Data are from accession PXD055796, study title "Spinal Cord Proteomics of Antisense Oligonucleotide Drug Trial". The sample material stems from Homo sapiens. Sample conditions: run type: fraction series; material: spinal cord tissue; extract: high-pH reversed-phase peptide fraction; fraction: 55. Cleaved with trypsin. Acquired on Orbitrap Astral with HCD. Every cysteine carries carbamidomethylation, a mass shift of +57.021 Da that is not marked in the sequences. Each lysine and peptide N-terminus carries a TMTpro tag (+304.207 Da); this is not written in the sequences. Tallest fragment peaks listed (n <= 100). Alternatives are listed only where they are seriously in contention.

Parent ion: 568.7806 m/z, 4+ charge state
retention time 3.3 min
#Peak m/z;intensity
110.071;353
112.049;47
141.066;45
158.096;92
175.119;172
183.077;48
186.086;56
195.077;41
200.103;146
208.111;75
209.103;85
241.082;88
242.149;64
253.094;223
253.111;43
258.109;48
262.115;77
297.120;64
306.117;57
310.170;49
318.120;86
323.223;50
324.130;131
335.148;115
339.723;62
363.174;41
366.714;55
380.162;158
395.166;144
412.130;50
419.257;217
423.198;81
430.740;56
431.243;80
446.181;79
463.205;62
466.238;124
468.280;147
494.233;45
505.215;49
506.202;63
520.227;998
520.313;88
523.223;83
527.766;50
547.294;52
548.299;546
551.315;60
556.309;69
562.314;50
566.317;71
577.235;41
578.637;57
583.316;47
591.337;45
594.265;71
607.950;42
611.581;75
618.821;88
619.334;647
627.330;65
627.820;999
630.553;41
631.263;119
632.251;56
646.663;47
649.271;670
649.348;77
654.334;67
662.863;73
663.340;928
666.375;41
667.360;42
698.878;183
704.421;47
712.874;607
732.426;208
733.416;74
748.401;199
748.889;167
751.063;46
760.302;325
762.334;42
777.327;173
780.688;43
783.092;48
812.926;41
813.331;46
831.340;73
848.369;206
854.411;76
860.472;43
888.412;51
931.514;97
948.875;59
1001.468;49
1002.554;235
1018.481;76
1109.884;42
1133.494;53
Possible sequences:
- NEAIQAAHDAVAQEGQCR, 0.99
Formula: C86[13C]7H151N29[15N]2O33S
Bonds covered: 17 of 17
Measured neutral mass: 2271.093 Da
Order not fixed by the main ion series: none
Peak labels: b9^2+ 627.820, y4 520.227, b10^2+ 663.340, y5 649.271, b3 619.334, b11^2+ 712.874, b2 548.299, immonium H 110.071, y6-NH3 760.302, b7 1002.554, int(HD) 253.094, b1 419.257, b4 732.426, y7 848.369, b12^2+ 748.401, y6 777.327, y1 175.119, y6-H2O^2+ 380.162, int(QA) 200.103, int(AAHD) 395.166, int(AHD) 324.130, y5-H2O 631.263, y2 335.148, b6 931.514, b9-H2O^2+ 618.821, y2-NH3 318.120, int(AH) 209.103, int(HDAV) 423.198, y3-NH3 446.181, y9 1018.481, y7-NH3 831.340, b10-H2O^2+ 654.334, int(IQ) 242.149, y3 463.205, y5-NH3 632.251, int(GQ) 186.086, y10 1133.494, int(QE) 258.109, a4 704.421, a3 591.337, b5 860.472, y14-NH3^2+ 762.334